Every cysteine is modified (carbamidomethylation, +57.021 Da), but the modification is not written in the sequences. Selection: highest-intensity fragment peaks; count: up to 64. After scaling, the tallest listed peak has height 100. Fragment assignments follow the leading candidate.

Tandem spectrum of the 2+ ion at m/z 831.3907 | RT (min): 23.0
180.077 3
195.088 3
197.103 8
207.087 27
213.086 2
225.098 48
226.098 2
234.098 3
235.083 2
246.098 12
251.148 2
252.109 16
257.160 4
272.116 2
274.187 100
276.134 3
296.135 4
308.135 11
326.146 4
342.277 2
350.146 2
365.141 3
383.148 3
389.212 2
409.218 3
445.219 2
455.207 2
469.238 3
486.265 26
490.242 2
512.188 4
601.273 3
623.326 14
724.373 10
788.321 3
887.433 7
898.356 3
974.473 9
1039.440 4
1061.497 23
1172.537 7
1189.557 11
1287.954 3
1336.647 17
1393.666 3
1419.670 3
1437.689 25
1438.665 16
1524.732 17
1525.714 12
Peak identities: 274.187 y2; 389.212 y3; 486.265 y4; 623.326 y5; 724.373 y6; 887.433 y7; 974.473 y8; 1061.497 y9; 1189.557 y10; 1336.647 y11; 1437.689 y12; 1524.732 y13; 225.098 b2; 326.146 b3; 601.273 b5; 1039.440 b9; 257.160 y2-NH3; 469.238 y4-NH3; 1172.537 y10-NH3; 1419.670 y12-H2O; 207.087 b2-H2O; 308.135 b3-H2O; 455.207 b4-H2O; 197.103 a2; 213.086 internal-PD; 276.134 internal-FQ; 350.146 internal-HPD
Putative peptide: HSTFQSSYTHPDVR (0.99)
PTMs: none | Elemental formula: C72H104N22O24 | Backbone bonds with an ion: 12 of 13 | Order taken from the database: V13-R14

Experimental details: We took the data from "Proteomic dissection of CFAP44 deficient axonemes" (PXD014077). The sample material stems from Leishmania mexicana MHOM/GT/2001/U1103. Conditions of this sample: strain: MHOM/GT/2001/U1103 Cas9 T7; material: flagellar skeletons (axonemes) of promastigotes; genotype: parental (Cas9 T7); extract: detergent- and salt-insoluble flagellar skeleton fraction. Proteolytic enzyme: trypsin. Measured on Q Exactive (HCD).